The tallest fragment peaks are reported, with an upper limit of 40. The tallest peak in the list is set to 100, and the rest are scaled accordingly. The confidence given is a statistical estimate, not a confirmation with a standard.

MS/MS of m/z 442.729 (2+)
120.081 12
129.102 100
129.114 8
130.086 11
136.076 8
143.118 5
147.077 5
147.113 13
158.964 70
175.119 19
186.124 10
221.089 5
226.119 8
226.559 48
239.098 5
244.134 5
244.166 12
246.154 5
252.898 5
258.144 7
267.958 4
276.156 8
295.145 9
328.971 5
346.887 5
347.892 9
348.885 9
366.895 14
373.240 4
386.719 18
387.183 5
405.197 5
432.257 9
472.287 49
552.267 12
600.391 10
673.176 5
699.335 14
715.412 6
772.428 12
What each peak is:
120.08 F immonium
129.10 y(1)-H2O
130.09 y(1)-NH3
147.11 y(1)
186.12 b(2)
258.14 y(2)-H2O
276.16 y(2)
405.20 y(3)
552.27 y(4)
699.34 y(5)
Peptide matches:
#1 GKFFEEK: very high
PTMs: none
Chemical formula: C42H61N9O12
Cleavages seen: 5 of 6
Protein: Calnexin (FOMPIDRAFT_1040529, S8FQB4)
Observed mass: 883.443 Da
Order not fixed by the main ion series: G1-K2

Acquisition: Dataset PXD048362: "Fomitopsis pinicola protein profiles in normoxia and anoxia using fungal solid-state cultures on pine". Sample origin: Fomitopsis pinicola. Proteins were subjected to digestion with trypsin. Instrument for these spectra: Orbitrap Exploris 480.